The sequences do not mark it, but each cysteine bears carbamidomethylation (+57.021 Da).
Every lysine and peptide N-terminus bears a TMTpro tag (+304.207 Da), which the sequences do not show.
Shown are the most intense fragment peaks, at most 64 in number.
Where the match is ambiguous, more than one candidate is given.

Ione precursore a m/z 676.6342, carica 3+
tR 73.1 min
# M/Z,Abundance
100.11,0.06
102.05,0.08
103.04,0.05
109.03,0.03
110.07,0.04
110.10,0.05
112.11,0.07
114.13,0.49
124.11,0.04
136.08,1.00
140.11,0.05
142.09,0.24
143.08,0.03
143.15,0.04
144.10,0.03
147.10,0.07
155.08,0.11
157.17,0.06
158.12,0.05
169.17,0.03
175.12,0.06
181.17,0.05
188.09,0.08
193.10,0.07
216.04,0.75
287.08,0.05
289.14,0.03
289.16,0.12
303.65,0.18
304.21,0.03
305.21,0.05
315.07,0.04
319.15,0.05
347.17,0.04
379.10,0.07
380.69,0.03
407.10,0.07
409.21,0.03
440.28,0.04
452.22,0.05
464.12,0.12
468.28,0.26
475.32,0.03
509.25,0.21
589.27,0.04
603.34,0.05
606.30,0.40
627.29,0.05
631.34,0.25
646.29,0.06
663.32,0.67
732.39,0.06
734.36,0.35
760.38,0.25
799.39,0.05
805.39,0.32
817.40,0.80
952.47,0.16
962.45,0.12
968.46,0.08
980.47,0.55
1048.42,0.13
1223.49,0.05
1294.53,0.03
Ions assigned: y(1) +R 175.12; y(3) +GG 289.16; y(4) +Y 452.22; y(5) +G 509.25; y(6) +P 606.30; y(6)++ 303.65; y(7) +G 663.32; y(8) +A 734.36; y(9) +A 805.39; y(10) +Y(ph) 1048.42; b(1) +Y 468.28; b(2) +Y 631.34; b(3) +E 760.38; b(4) +G 817.40; b(5) +Y 980.47; b(6) +Y(ph) 1223.49; b(7) +A 1294.53; y(6)-NH3 589.27; y(7)-NH3 646.29; b(4)-H2O 799.39; b(5)-H2O 962.45; a(1) 440.28; a(2) 603.34; a(3) 732.39; a(5) 952.47; int. AA 143.08; int. GP 155.08; int. Y(ph)A-CO 287.08; int. Y(ph)A 315.07; int. YY(ph)-CO 379.10; int. YY(ph) 407.10; int. GYY(ph) 464.12; E immonium 102.05; Y immonium 136.08; Y(ph) immonium 216.04; tag ion 305.21
Proposed peptide: YYEGYY(ph)AAGPGYGGR
ID confidence: firm
Modified residues: phosphorylation on Y6; Elemental formula: C85[13C]7H124N19[15N]2O29P; Monoisotopic mass: 2026.8787 Da; Error: +1.0 ppm; Intensity explained: 80%; Observed mass: 2026.881 Da; Order not shown by the fragments: none

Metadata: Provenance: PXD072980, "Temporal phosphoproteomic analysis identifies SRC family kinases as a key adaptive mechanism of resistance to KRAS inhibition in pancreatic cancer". The sample was prepared from Homo sapiens. Recorded for this sample: strain: SW1990; material: pancreatic cancer cells. Enzyme used for proteolysis: trypsin. Spectra were recorded on Orbitrap Exploris 480 using HCD fragmentation.